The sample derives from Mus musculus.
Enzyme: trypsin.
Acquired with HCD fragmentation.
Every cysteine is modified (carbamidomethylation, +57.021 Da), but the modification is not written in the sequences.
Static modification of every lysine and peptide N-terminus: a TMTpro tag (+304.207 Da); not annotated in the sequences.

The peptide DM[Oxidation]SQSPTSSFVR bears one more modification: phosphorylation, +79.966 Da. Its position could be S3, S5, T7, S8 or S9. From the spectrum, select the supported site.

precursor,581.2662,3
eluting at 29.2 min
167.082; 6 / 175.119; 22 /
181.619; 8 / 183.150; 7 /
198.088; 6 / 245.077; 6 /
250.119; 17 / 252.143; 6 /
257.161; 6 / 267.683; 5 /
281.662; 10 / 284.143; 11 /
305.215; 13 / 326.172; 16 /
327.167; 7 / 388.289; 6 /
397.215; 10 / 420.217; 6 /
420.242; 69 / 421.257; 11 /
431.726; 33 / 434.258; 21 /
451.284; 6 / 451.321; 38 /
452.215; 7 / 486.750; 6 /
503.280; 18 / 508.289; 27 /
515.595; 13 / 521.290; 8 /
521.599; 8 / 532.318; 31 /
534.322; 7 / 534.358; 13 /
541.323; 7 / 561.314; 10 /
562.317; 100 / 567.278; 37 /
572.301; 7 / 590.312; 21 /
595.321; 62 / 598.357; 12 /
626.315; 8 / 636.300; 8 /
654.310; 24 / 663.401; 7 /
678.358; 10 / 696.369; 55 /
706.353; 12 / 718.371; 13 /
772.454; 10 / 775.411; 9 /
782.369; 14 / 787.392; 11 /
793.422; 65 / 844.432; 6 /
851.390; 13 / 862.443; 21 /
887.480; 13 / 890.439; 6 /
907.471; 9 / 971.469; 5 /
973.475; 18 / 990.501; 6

Ion evidence (b3 at 654.310 and b4 at 782.369) fits S5, not S3. S5 accounts for y7++ at 397.215, y6 at 696.369 and y7 at 793.422, which T7 cannot do. A fit to y5 at 595.321, y6 at 696.369 and y7 at 793.422 is obtained with S5 and not with S8. site: S5 | peptide: DM[Oxidation]SQS[Phospho]PTSSFVR.

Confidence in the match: almost certain
Fragment ions:
y1	175.119
y2-NH3	257.161
intact tag	305.215
y7++	397.215
b1	420.242
y3	421.257
y8-H3PO4++	431.726
b2-CH4SO	503.280
y4	508.289
b2	567.278
b3-CH4SO	590.312
y5	595.321
a3	626.315
b3-H2O	636.300
b3	654.310
y6-H2O	678.358
y6	696.369
b4-CH4SO	718.371
y7-H2O	775.411
b4	782.369
y7	793.422
b5-H3PO4	851.390
y8-H3PO4	862.443
y9-H3PO4	990.501